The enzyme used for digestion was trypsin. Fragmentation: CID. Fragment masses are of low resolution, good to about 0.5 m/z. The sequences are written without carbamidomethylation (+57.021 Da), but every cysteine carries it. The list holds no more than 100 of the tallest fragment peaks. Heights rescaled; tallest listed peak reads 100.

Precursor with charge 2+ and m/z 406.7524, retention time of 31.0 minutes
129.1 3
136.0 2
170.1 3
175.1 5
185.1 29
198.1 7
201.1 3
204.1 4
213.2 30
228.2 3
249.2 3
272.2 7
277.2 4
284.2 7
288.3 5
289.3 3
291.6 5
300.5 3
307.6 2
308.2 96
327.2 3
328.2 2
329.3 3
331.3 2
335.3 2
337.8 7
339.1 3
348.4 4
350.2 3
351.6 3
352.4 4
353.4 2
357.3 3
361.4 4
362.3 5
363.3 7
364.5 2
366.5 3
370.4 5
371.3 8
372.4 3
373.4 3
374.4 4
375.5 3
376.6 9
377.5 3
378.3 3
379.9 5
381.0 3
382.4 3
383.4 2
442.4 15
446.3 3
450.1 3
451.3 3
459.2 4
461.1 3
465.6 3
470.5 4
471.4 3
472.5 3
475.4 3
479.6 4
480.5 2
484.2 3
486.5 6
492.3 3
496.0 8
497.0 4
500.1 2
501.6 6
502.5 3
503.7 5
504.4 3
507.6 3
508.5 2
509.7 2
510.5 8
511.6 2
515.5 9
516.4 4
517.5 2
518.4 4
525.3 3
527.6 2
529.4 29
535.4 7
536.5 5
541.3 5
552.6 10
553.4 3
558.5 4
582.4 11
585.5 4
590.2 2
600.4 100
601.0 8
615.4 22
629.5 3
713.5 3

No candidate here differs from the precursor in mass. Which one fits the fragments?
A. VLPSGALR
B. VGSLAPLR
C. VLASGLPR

It's C: VLASGLPR. Matching the b and y ions to the spectrum gives 9 for A, 6 for B and 12 for C.

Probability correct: 98%
Marked peaks: [(175.1, "y1"), (185.1, "a2"), (213.2, "b2"), (272.2, "y2"), (284.2, "b3"), (371.3, "b4"), (442.4, "y4"), (529.4, "y5"), (541.3, "b6"), (582.4, "y6-18"), (600.4, "y6")]